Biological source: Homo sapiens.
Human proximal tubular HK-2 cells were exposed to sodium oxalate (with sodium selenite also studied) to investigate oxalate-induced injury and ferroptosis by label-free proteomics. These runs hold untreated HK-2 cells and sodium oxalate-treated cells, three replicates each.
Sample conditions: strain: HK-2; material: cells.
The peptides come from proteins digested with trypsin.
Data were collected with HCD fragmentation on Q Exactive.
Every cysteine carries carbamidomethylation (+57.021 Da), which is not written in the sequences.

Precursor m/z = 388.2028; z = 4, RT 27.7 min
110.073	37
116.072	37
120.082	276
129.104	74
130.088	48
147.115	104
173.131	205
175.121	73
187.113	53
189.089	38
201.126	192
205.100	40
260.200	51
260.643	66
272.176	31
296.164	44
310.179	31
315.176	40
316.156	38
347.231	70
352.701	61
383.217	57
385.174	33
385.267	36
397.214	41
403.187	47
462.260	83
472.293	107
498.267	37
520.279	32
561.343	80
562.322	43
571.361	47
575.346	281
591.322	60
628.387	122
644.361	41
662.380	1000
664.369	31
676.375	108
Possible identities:
1. STDDLNSLIAHAHR: probable
Calculated mass: 1548.7645 Da; Precursor error: +11.4 ppm; Bonds covered: 6 of 13; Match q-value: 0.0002; Source protein: MICOS complex subunit MIC60 (IMMT, Q16891); Location: 397-410; Neutral mass: 1548.782 Da
Explained peaks: {"175.12": "y1", "383.22": "y3", "520.28": "y4", "260.64": "y4^2", "591.32": "y5", "296.16": "y5^2", "352.70": "y6^2", "189.09": "b2", "110.07": "imm. H"}